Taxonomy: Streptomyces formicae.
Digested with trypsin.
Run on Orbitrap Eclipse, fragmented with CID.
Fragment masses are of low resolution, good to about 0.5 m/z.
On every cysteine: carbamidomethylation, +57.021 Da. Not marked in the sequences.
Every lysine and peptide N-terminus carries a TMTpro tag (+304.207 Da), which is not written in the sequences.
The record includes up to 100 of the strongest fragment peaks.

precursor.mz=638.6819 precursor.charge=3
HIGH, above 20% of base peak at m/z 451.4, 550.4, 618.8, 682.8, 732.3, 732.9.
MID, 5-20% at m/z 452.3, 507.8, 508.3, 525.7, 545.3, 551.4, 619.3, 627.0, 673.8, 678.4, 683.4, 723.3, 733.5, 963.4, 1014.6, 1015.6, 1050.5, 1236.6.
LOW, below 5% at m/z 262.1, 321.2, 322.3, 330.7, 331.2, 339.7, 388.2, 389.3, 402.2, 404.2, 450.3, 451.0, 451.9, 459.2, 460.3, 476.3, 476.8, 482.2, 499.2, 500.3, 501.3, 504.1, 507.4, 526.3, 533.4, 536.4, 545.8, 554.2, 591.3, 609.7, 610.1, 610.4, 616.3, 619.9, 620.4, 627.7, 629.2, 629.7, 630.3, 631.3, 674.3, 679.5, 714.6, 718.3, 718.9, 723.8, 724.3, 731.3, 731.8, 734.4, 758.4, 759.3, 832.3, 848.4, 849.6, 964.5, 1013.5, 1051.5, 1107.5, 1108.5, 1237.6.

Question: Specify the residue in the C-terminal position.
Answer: The residue is lysine (K).

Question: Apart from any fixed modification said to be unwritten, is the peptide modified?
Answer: Negative.

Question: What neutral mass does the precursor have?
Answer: 1913.024 Da. Working: subtract the proton mass 1.00728 from the m/z, then multiply by 3.

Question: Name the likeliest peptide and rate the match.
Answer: VESIDDSGEQVK
Match confidence: 99%

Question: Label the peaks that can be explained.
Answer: 451.4 (y(1)), 550.4 (y(2)), 678.4 (y(3)), 339.7 (y(3)++), 848.4 (b(5)), 963.4 (b(6)), 1050.5 (b(7)), 1107.5 (b(8)), 554.2 (b(8)++), 1236.6 (b(9)), 618.8 (b(9)++), 732.3 (b(11)++), 609.7 (b(9)-H2O++), 673.8 (b(10)-H2O++), 723.3 (b(11)-H2O++), 551.4 (y(2) isotope), 679.5 (y(3) isotope), 849.6 (b(5) isotope), 964.5 (b(6) isotope), 1051.5 (b(7) isotope), 1108.5 (b(8) isotope), 1237.6 (b(9) isotope)